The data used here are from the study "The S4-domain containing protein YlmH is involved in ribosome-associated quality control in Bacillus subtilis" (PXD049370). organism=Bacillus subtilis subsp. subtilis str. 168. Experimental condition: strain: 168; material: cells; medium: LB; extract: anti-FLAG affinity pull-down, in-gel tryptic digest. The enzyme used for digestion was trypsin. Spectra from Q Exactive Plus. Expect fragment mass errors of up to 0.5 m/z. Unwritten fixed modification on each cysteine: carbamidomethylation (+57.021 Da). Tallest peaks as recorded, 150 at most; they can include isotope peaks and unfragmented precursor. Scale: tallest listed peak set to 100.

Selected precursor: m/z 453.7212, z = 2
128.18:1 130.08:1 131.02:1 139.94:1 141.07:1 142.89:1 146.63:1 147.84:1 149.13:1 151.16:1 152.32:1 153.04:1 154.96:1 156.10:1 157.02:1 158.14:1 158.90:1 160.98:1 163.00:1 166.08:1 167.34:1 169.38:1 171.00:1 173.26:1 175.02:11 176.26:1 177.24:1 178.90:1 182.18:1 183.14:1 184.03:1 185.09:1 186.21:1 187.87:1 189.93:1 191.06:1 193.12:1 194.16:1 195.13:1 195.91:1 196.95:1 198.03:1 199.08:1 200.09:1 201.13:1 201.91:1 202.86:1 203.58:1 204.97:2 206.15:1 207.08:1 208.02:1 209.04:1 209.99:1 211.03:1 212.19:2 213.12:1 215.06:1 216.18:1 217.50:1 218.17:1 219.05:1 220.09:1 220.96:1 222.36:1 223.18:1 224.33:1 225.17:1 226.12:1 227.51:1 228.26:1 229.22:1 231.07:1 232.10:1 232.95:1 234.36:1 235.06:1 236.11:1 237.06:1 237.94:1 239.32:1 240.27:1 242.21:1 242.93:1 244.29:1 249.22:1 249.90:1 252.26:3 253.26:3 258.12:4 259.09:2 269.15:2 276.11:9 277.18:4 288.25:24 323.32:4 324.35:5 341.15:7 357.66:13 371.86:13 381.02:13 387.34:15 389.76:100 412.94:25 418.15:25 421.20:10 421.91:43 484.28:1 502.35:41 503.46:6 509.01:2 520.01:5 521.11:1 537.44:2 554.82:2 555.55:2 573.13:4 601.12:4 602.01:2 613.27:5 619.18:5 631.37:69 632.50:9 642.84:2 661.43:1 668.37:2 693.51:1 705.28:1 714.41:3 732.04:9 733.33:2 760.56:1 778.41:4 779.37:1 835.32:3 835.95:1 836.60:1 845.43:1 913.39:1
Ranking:
#1 AGM[Oxidation]EN[Deamidated]VLR, probability 99%
Formula: C36H63N11O14S | Monoisotopic mass: 905.4277 Da | Backbone bonds with an ion: 7 of 7 | Taxon: Bacillus subtilis | Measured neutral mass: 905.428 Da | Order not fixed by the main ion series: none
What each peak is: 175.02: y1+ | 258.12: b3-H2O+ | 276.11: b3+ | 288.25: y2+ | 387.34: y3+ | 389.76: y6++ | 418.15: y7++ | 502.35: y4+ | 503.46: y4+ isotope | 520.01: b5+ | 521.11: b5+ isotope | 601.12: b6-H2O+ | 602.01: b6-H2O+ isotope | 613.27: y5-H2O+ | 619.18: b6+ | 631.37: y5+ | 632.50: y5+ isotope | 714.41: b7-H2O+ | 778.41: y6+ | 779.37: y6+ isotope | 835.32: y7+